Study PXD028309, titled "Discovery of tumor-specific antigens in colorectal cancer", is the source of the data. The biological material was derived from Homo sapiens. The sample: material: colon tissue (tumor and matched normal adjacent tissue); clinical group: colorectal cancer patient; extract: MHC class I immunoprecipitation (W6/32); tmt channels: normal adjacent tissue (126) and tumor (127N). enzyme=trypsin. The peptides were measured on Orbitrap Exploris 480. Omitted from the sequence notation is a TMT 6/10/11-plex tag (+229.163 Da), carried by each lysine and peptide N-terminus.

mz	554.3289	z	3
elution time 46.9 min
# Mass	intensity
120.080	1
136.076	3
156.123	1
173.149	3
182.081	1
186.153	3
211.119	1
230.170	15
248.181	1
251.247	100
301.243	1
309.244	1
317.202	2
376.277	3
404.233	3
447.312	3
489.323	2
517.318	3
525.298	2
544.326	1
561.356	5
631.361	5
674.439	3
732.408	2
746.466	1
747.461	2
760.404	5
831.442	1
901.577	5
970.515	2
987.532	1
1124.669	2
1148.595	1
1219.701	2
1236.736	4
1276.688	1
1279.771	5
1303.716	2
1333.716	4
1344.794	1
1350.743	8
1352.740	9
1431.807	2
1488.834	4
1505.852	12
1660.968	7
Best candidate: SSINEARINAK - very strong
PTMs: only the fixed ones; Chemical formula: C65[13C]8H127N19[15N]2O22; Calculated monoisotopic mass: 1659.9674 Da; Protein: Programmed cell death protein 4 (PDCD4, Q53EL6); Neutral mass: 1659.965 Da; Stretches of unproven order: none
Peak assignments: y1 at 376.277, y2 at 447.312, y3 at 561.356, y4 at 674.439, y6 at 901.577, b1 at 317.202, b2 at 404.233, b3 at 517.318, b4 at 631.361, b5 at 760.404, b6 at 831.442, y3-NH3 at 544.326, b7-NH3 at 970.515, a3 at 489.323, a5 at 732.408, precursor at 1660.968, intact tag at 230.170